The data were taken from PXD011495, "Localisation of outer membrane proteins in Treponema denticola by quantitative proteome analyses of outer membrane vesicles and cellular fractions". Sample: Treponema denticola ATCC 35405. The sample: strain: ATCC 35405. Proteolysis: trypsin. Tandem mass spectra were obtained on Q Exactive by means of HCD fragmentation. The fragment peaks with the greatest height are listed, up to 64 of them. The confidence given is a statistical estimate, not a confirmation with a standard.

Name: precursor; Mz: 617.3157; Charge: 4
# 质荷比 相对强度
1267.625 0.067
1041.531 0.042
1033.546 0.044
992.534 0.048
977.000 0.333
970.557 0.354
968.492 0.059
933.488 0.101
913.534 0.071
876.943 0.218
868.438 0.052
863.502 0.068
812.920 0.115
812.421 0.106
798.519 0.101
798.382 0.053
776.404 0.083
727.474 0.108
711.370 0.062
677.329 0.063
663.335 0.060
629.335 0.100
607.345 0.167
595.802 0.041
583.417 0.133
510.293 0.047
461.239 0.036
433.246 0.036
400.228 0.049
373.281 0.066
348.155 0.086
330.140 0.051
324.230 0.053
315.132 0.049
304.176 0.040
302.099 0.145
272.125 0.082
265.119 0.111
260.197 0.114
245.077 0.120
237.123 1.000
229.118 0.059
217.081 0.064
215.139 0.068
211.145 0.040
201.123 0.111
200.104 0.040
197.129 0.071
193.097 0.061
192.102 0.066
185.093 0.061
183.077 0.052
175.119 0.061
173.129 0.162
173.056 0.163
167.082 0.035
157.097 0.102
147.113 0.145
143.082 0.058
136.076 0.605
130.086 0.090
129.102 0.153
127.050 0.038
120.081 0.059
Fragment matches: y1+ +R (175.12), y4+ +GPA (400.23), y6+ +TQ (629.34), y7+ +F (776.40), y9+ +QH (1041.53), y11+ +PE (1267.63), y14++ +SLR (812.42), y15++ +E (876.94), y16++ +I (933.49), y17++ +S (977.00), y18++ +I (1033.55), b2+ +VG (157.10), b3+ +D (272.13), y15-NH3++ (868.44), y17-NH3++ (968.49), a2+ (129.10), internal-GDE (302.10), immonium F (120.08), y14++ M+1 (812.92)
Ranked matches: {"VGDEISIESLRPEQHFTQGPAR": "very high"}
Error: +1.5 ppm
Matched intensity: 28%
Cleavages seen: 13 of 21
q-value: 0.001
From protein: DNA topoisomerase 1 (topA, Q73NE5)
Position in protein: 453-474
Neutral mass: 2465.234 Da